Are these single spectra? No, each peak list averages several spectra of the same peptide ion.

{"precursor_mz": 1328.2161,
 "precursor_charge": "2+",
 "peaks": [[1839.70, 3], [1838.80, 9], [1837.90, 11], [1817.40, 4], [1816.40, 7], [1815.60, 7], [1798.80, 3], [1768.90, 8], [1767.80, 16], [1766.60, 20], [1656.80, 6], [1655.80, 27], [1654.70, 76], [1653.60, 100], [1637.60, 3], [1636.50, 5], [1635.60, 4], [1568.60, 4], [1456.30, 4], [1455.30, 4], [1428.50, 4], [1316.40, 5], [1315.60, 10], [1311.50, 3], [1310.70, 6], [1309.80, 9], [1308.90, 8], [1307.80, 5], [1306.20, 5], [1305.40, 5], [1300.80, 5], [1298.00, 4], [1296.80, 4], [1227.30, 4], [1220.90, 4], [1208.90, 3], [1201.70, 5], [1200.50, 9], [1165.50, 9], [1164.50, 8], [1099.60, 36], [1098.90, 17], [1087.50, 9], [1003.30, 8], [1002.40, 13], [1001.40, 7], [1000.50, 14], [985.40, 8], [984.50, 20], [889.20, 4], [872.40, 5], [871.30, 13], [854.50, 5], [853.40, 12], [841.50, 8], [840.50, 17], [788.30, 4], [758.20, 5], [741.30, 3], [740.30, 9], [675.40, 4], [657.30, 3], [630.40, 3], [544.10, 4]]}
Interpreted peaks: 630.40 is y5; 840.50 is y7 +PL; 1000.50 is y8 +C(cam); 1087.50 is y9 +S; 1200.50 is y10 +L; 1315.60 is y11 +D; 1653.60 is y14 +PQL; 1766.60 is y15 +L; 1837.90 is y16 +A; 1098.90 is y19++ +PVY; 1164.50 is y20++ +M; 1002.40 is b9; 1099.60 is b10 +P; 1568.60 is b14; 871.30 is b8-H2O; 984.50 is b9-H2O; 1798.80 is b16-NH3; 841.50 is y7 M+1; 872.40 is b8-H2O M+1; 985.40 is b9-H2O M+1; 1001.40 is y8 M+1; 1003.30 is b9 M+1; 1201.70 is y10 M+1; 1316.40 is y11 M+1; 1654.70 is y14 M+1; 1838.80 is y16 M+1
Peptide call: LTLMPVYALPQLDLSC(cam)PLLQQNK (prob. 99%)
Elemental formula: C120H199N29O34S2 | Monoisotopic mass: 2654.4176 Da | Source protein: Nuclear pore membrane glycoprotein 210 (Nup210, P11654) | Location: 752-774 | Organism: Rattus norvegicus

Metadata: The sample was prepared from Rattus norvegicus. For these spectra the fragmentation method was CID. The fragment scans are low resolution (about ±0.5 m/z).